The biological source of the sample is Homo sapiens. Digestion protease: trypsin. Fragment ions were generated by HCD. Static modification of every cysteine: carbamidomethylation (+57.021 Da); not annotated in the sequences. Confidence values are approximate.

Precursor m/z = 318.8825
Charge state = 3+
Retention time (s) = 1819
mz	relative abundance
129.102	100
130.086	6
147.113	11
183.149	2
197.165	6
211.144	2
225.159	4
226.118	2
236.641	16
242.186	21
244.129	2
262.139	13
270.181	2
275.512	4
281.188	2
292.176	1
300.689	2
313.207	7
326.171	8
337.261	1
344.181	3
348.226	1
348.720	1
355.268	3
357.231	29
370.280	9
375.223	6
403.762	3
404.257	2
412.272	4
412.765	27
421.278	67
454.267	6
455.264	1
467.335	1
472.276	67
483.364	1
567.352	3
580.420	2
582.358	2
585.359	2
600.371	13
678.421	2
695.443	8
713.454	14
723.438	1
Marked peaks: {"147.113": "y1 +K", "262.139": "y2 +D", "375.223": "y3 +L", "472.276": "y4 +P", "236.641": "y4²⁺", "600.371": "y5 +K", "300.689": "y5²⁺", "713.454": "y6 +L", "357.231": "y6²⁺", "421.278": "y7²⁺ +K", "281.188": "y7³⁺", "242.186": "b2 +IK", "355.268": "b3 +L", "483.364": "b4 +K", "580.420": "b5 +P", "129.102": "y1-H2O", "130.086": "y1-NH3", "244.129": "y2-H2O", "454.267": "y4-H2O", "582.358": "y5-H2O", "292.176": "y5-NH3²⁺", "695.443": "y6-H2O", "348.226": "y6-H2O²⁺", "348.720": "y6-NH3²⁺", "412.272": "y7-H2O²⁺", "412.765": "y7-NH3²⁺", "225.159": "b2-NH3", "337.261": "b3-H2O", "313.207": "precursor-NH3³⁺", "183.149": "internal-PL-CO", "211.144": "internal-PL", "326.171": "internal-PLD", "370.280": "internal-KLK", "467.335": "internal-KLKP"}
Candidate sequences: {"IKLKPLDK": 0.99}
Chemical formula: C45H83N11O11
Theoretical neutral mass: 953.6274 Da
Backbone bonds with an ion: 7 of 7
Precursor neutral mass: 953.626 Da
Stretches of unproven order: none